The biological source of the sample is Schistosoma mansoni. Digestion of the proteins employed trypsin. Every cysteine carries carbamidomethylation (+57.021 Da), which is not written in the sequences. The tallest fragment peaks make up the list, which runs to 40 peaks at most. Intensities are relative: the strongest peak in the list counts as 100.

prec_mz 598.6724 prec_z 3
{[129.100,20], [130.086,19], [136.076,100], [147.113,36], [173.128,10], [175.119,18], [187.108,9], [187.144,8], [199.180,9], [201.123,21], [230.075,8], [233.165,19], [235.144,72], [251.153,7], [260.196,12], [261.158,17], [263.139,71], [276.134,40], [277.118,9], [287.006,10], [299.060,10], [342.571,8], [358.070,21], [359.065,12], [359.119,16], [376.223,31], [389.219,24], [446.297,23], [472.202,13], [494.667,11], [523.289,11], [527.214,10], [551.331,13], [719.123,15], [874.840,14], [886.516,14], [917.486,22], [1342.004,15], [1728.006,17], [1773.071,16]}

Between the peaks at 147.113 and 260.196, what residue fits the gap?
A difference of 113.083 is observed; it matches leucine or isoleucine (L/I), residue mass 113.084.

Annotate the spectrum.
y1 (147.113), y2 (260.196), y4 (446.297), y8 (917.486), b2 (263.139), b3 (376.223), b4 (523.289), y1-NH3 (130.086), a2 (235.144), internal-IS-CO (173.128), internal-SV (187.108), internal-IS (201.123), internal-DN (230.075), internal-LF-CO (233.165), internal-LF (261.158), internal-FQ (276.134), internal-DNE (359.119), internal-LFQ (389.219), internal-IDNE (472.202), imm(Y) (136.076)

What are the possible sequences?
  YVLFQIIDNEISVIK [firm, 99%]

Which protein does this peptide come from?
Cofilin (G4LZY0), residues 26 to 40.

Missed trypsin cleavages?
None were missed.

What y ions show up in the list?
y1, y2, y4 and y8.

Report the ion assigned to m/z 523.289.
The peak at m/z 523.289 belongs to b4, i.e. the first 4 residues (YVLF), charge 1+.